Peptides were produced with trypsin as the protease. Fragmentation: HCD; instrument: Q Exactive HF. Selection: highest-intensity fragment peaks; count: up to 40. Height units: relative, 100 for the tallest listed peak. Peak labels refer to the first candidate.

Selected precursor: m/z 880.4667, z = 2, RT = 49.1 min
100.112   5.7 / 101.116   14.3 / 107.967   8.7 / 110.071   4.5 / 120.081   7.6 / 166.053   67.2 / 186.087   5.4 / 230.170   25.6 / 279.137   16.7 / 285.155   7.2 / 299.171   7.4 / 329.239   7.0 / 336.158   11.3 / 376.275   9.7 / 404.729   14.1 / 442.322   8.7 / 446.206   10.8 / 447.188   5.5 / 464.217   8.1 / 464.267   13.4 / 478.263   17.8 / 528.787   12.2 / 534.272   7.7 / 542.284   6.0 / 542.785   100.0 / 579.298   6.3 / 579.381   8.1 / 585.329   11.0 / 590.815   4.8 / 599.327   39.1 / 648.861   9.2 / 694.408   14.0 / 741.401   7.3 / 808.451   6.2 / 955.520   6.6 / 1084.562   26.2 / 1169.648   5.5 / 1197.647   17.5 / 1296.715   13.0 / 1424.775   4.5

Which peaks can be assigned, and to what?
mz,ion
166.053,y(1)
279.137,y(2)
336.158,y(3)
464.217,y(4)
329.239,b(1)
442.322,b(2)
579.381,b(3)
694.408,b(4)
808.451,b(5)
955.520,b(6)
478.263,b(6)^2+
1084.562,b(7)
542.785,b(7)^2+
1197.647,b(8)
599.327,b(8)^2+
1296.715,b(9)
648.861,b(9)^2+
1424.775,b(10)
741.401,b(11)^2+
446.206,y(4)-18
447.188,y(4)-17
534.272,b(7)-17^2+
590.815,b(8)-17^2+
1169.648,a(8)
186.087,internal-QG
285.155,internal-VQG
299.171,internal-QGL
110.071,imm H
120.081,imm F
230.170,intact tag

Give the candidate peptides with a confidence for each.
(tmt)-VLHDNFEIVQGLM(ox) 99%

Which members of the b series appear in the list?
b1, b2, b3, b4, b5, b6, b7, b8, b9, b10 and b11.

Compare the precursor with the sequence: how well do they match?
Error in ppm: +0.6 (calculated m/z 880.4661).

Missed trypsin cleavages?
No, none.